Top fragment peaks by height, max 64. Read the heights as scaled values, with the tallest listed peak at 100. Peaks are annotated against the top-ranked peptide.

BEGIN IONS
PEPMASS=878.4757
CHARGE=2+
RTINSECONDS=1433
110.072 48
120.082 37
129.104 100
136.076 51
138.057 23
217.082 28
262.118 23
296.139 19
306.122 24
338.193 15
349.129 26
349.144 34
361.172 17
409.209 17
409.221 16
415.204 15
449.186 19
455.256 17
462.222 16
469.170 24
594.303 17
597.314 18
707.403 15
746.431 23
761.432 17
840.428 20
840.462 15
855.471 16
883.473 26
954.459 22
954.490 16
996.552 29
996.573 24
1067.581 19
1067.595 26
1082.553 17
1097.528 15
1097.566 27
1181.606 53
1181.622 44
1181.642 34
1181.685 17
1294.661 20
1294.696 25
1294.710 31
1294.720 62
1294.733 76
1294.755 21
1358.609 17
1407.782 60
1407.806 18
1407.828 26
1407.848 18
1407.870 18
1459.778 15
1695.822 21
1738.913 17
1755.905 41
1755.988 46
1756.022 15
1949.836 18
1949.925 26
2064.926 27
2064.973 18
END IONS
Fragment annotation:
* 110.07 = imm H
* 120.08 = imm F
* 217.08 = y2-H2O
* 296.14 = internal ASH
* 349.13 = y3
* 409.22 = internal ASHI
* 455.26 = internal NILN
* 462.22 = y4
* 746.43 = b7
* 761.43 = b14^2
* 855.47 = y8-H2O
* 883.47 = b8
* 996.57 = b9
* 1067.60 = b10
* 1097.57 = y10
* 1181.64 = b11
* 1294.73 = b12
* 1407.81 = b13
Possible sequences: {"VKNFVASHIANILNSE": "fairly high, 95%"}
Elemental formula: C78H126N22O24; Theoretical neutral mass: 1754.9315 Da; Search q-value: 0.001; Protein: Apolipoprotein B-100 (APOB, P04114); Protein positions: 589-604

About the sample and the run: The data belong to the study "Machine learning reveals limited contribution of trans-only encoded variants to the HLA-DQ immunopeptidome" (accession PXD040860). Source species: Homo sapiens. Conditions of this sample: run type: fraction series; strain: IHW09072; material: HLA-homozygous B lymphoblastoid cells; medium: RPMI with 15% fetal bovine serum and sodium pyruvate; extract: HLA-DQ-bound peptides (SPVL3 antibody affinity eluate); fraction: RP-HPLC fraction 24. Keep in mind that nobody digested this sample with a protease before measuring it. The experiment used TripleTOF 5600 as its mass spectrometer.